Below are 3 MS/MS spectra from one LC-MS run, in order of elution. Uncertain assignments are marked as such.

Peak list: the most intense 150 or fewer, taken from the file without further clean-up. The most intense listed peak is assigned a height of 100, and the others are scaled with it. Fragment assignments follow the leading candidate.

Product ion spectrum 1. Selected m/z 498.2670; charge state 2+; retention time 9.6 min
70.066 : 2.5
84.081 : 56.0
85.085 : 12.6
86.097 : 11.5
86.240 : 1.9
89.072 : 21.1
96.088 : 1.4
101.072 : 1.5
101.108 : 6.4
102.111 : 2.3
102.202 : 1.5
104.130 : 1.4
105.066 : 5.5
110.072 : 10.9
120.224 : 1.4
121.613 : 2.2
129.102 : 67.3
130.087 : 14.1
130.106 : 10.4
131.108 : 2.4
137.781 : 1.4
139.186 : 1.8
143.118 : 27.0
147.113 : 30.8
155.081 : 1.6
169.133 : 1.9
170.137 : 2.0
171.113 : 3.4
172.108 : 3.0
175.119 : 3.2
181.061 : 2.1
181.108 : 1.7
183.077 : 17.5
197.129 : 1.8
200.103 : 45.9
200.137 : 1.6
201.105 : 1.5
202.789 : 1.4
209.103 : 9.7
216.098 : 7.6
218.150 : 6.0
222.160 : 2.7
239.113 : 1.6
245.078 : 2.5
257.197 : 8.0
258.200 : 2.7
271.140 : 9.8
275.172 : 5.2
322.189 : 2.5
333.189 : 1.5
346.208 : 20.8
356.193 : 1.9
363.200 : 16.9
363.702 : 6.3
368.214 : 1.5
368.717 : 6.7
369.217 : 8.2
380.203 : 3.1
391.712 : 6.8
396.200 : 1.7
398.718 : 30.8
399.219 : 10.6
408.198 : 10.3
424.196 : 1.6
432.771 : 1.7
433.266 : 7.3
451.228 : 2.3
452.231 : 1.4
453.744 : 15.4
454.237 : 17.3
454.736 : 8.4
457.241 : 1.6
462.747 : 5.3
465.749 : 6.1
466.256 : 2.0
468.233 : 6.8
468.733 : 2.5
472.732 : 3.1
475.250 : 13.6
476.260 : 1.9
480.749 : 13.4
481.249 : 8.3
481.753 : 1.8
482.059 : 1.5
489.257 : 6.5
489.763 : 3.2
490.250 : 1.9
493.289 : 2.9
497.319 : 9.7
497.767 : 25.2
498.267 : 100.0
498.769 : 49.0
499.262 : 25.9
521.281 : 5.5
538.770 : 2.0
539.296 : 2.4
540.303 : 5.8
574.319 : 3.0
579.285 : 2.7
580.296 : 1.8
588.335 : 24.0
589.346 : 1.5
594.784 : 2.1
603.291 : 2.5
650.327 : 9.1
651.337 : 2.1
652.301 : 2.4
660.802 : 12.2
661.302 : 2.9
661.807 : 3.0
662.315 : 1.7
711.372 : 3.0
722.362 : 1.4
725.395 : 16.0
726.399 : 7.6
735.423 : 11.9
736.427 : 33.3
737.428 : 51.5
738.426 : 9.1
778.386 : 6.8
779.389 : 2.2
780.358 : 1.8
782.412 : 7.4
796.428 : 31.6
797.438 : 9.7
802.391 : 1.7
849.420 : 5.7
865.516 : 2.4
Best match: no confident match

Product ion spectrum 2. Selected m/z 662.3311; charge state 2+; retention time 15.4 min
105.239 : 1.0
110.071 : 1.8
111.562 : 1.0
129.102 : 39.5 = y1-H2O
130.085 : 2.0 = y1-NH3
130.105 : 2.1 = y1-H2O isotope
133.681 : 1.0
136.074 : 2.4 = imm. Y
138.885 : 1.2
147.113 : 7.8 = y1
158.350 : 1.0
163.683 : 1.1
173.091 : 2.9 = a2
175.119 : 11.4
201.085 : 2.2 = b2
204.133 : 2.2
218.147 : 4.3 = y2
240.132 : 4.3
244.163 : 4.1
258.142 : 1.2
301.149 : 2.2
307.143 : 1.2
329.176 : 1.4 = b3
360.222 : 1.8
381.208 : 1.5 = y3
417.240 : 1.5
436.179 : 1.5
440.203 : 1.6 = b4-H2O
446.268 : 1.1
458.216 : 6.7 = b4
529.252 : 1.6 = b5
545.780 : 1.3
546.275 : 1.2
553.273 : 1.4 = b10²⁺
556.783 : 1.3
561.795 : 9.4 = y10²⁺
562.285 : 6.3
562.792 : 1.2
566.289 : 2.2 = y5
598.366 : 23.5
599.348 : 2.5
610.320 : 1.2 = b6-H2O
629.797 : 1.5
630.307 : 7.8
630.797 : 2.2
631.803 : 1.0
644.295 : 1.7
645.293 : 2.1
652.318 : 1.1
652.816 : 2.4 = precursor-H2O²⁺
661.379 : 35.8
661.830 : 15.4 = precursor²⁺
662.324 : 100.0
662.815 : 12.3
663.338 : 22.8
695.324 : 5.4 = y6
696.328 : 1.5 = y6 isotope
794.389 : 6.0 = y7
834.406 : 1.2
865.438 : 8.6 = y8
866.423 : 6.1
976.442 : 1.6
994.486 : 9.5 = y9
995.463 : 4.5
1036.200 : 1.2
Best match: AEKEAVEANYAK via the M+1 peak (prob. 0.99)
Calculated mass: 1321.6514 Da; Cleavages seen: 9 of 11

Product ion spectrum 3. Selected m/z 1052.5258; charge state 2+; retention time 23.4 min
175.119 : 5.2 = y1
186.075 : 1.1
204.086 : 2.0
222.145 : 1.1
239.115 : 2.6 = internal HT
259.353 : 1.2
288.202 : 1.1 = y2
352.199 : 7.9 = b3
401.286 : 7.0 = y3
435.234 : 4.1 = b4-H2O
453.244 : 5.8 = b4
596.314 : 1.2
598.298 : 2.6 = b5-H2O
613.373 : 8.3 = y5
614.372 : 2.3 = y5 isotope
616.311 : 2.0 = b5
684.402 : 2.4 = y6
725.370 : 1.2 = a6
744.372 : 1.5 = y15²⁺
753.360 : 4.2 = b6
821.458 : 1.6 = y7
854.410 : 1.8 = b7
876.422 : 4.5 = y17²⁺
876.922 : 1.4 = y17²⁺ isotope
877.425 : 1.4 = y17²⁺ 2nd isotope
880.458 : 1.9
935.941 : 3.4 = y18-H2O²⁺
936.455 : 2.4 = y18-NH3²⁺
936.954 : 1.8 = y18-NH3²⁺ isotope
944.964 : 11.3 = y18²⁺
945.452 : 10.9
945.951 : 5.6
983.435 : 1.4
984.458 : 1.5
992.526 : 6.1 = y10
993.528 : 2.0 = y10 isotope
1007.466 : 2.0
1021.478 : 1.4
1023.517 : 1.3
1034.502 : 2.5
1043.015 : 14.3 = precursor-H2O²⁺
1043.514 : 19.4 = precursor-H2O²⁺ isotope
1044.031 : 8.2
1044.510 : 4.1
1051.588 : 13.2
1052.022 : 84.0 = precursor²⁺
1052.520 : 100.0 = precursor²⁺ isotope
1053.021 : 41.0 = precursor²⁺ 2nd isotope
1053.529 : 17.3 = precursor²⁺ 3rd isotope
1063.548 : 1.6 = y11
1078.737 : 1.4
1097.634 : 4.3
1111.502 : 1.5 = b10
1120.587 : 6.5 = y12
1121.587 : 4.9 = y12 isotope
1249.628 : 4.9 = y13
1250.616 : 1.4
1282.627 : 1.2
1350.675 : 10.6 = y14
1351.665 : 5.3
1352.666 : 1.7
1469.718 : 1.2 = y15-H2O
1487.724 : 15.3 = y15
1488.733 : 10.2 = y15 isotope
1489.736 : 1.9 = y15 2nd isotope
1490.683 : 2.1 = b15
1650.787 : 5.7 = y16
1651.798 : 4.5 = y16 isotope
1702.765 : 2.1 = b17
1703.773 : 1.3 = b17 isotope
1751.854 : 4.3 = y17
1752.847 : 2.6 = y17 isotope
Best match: TIHTYHTEGAGGGHAPDIIR via the M+1 peak (prob. 0.99)
Calculated mass: 2102.0293 Da; Cleavages seen: 15 of 19

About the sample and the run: Digestion of the proteins employed trypsin.